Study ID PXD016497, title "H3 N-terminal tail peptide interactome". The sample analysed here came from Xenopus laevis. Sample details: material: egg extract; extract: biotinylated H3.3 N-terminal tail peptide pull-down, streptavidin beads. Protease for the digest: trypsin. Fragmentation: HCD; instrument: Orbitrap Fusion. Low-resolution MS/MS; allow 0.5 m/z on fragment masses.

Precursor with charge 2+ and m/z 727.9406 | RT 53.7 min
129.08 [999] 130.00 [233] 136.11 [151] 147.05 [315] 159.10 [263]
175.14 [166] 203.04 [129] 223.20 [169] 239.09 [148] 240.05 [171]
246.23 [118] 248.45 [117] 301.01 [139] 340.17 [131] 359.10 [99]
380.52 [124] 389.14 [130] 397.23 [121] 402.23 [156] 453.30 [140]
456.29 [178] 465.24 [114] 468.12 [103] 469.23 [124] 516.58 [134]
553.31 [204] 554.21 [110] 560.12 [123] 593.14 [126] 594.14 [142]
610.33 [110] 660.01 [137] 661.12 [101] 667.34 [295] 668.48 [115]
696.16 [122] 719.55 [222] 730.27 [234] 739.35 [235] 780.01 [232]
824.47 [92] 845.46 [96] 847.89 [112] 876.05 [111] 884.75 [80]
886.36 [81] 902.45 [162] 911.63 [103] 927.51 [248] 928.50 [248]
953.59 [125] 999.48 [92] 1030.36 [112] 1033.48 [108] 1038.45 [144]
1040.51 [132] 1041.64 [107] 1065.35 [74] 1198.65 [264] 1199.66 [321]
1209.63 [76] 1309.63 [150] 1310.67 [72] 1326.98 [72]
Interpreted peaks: y1 (147.05), y2 (246.23), y3 (359.10), y4 (456.29), y5 (553.31), y6 (610.33), y7 (667.34), y9 (927.51), y10 (1040.51), y12 (1198.65), b8 (845.46), b9 (902.45), b10 (999.48), b12 (1209.63), y1-H2O (129.08), b2-H2O (239.09), b2-NH3 (240.05), b4-H2O (397.23), y7 M+1 (668.48), y10 M+1 (1041.64)
Interpretation: KQGTIFLGGPPLVK 0.99
Elemental formula: C69H115N17O17 | Calculated monoisotopic mass: 1453.8657 Da | Cleavages seen: 10 of 13 | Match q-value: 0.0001